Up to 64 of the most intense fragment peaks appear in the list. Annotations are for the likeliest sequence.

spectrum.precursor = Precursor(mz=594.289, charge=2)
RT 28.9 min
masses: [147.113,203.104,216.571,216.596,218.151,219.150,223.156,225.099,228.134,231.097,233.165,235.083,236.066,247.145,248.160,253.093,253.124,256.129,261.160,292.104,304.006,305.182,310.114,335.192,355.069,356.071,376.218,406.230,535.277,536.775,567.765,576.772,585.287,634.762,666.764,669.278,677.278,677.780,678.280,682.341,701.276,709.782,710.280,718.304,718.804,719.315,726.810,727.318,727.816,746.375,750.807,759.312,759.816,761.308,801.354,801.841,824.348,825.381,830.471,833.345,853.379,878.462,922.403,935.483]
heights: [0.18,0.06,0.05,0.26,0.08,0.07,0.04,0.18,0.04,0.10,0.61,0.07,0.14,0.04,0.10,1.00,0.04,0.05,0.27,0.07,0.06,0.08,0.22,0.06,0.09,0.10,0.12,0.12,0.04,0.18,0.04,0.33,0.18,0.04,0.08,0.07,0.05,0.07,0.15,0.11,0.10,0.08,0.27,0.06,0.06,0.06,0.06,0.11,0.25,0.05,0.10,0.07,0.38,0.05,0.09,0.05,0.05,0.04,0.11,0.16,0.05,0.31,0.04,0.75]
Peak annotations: 147.113 y1; 219.150 internal VF-CO; 225.099 a2; 235.083 b2-H2O; 247.145 internal VF; 248.160 y2; 253.093 b2; 292.104 b3-H2O; 310.114 b3; 335.192 y3; 406.230 y4; 535.277 y5; 536.775 y10++; 585.287 prec-H2O++; 682.341 y6; 853.379 b8; 878.462 y8; 922.403 b9-H2O; 935.483 y9
Proposed sequence: DHGPVFEASTK
Estimated confidence: 0.99
Modifications: none
Share of listed intensity explained: 42%
Backbone bonds with an ion: 9 of 10
Protein: Cellular retinaldehyde-binding protein b (rlbp1b, Q6P027)
Precursor neutral mass: 1186.563 Da

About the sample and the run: Taxonomy: Danio rerio. Outer segments isolated from dissected retinae, sucrose gradient enrichment, iST kit digestion (trypsin), iRT spike-in; nanoLC C18 (M-Class) on Q Exactive HF-X, DDA top20 HCD, label-free quantification. The sample: material: photoreceptor outer segments (retina); genotype: bbs1 knockout; time: adult, 5 months; extract: sucrose gradient enriched outer segments. Peptides were produced with trypsin as the protease. The peptide ions were fragmented by HCD.